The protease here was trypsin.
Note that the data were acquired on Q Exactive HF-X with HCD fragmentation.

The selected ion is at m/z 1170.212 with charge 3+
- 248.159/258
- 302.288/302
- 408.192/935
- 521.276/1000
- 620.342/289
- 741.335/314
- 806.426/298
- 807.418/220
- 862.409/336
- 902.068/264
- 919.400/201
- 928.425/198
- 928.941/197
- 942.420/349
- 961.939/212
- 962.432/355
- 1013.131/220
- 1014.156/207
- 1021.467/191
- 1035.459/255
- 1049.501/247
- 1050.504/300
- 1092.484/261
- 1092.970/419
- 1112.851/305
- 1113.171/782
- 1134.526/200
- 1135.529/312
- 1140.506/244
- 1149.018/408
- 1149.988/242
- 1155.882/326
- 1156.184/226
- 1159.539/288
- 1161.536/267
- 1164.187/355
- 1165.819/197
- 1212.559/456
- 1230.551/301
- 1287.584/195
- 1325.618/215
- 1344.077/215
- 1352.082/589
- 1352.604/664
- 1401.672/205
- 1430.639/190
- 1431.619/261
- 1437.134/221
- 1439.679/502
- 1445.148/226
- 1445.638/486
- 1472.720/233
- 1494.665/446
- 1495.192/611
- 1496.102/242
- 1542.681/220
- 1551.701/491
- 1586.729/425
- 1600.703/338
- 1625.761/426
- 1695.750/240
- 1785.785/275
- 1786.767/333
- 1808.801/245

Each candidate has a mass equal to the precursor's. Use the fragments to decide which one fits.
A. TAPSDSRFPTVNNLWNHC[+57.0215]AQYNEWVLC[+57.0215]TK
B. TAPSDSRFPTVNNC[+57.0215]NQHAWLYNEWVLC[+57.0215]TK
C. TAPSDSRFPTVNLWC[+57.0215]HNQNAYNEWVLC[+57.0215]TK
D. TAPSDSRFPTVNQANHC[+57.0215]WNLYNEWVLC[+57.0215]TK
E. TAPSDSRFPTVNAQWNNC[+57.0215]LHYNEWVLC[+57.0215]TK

(D)
Compare the matched b and y ions: 14 for A, 15 for B, 14 for C, 24 for D and 15 for E.

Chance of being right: 99%
Fragment ions: {"y2": 248.159, "y3": 408.192, "y4": 521.276, "y5": 620.342, "y6": 806.426, "b8": 862.409, "b17^2+": 942.420, "y14^2+": 961.939, "b18^2+": 1035.459, "y8": 1049.501, "y8 isotope": 1050.504, "b19^2+": 1092.484, "b20-NH3^2+": 1140.506, "b20^2+": 1149.018, "parent-H2O^3+": 1164.187, "y9": 1212.559, "b21^2+": 1230.551, "b22^2+": 1287.584, "b23^2+": 1352.082, "b13": 1401.672, "y11": 1439.679, "b24^2+": 1445.148, "b24^2+ isotope": 1445.638, "b14": 1472.720, "b25^2+": 1494.665, "b26-NH3^2+": 1542.681, "b15": 1586.729, "y12": 1625.761, "y28-NH3^2+": 1695.750, "y13": 1785.785}